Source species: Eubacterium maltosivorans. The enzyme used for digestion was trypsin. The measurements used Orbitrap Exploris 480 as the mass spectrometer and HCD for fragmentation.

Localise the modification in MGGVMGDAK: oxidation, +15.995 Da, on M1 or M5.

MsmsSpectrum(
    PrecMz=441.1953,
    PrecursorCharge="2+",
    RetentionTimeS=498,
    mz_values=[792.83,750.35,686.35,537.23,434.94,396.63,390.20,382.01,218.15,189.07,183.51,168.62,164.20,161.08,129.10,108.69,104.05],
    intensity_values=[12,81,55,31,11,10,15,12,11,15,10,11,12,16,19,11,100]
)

A fit to b2 at 189.07, y5 at 537.23 and y8 at 750.35 is obtained with M5 and not with M1. Answer: M5 (MGGVM[+15.9949]GDAK).

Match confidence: 99%
Fragment matches:
Imm-M: 104.05
y1-18: 129.10
a2: 161.08
b2: 189.07
y2: 218.15
y4: 390.20
y5: 537.23
y8-64: 686.35
y8: 750.35